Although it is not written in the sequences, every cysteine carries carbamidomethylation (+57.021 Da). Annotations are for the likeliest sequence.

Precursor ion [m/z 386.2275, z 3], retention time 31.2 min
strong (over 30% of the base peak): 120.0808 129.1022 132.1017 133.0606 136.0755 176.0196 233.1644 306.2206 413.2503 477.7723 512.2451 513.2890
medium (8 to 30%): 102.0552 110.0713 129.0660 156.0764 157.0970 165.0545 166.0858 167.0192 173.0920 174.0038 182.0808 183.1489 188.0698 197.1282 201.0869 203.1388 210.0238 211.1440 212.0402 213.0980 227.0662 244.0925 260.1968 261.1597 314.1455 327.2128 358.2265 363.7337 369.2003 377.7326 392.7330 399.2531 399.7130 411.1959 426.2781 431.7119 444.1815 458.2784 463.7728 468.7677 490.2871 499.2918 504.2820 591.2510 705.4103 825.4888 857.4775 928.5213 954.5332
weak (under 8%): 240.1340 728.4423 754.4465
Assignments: {"y1+ +L": 132.1017, "y2+ +A": 203.1388, "b3++ +PSK": 157.0970, "b7+": 754.4465, "b7++": 377.7326, "b8+ +A": 825.4888, "b8++": 413.2503, "b9+ +E": 954.5332, "b9++": 477.7723, "b10++ +A": 513.2890, "b9-H2O++": 468.7677, "b10-H2O++": 504.2820, "immonium E": 102.0552}
Rank 1: PSKRITAAEAL
Estimated probability: 0.85
Other possibilities: LKRAADVAEAL - 0.10
Modifications: none | Calculated monoisotopic mass: 1155.6612 Da | Precursor mass error: -0.4 ppm | Intensity explained: 26% | Protein match: Calcium/calmodulin-dependent protein kinase type II subunit alpha (CAMK2A, Q9UQM7) | Protein positions: 256-266 | Neutral mass: 1155.661 Da | Cleavage: one end was not made by the enzyme

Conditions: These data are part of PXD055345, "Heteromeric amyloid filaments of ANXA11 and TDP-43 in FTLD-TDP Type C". Origin (species): Homo sapiens. Sample conditions: material: prefrontal cortex, sarkosyl-insoluble filament extract; clinical group: FTLD-TDP type C; extract: sarkosyl-insoluble, chymotrypsin digest; fraction: 1. Peptides were generated by digestion with chymotrypsin. Fragmentation by HCD; spectra measured on Q Exactive Plus.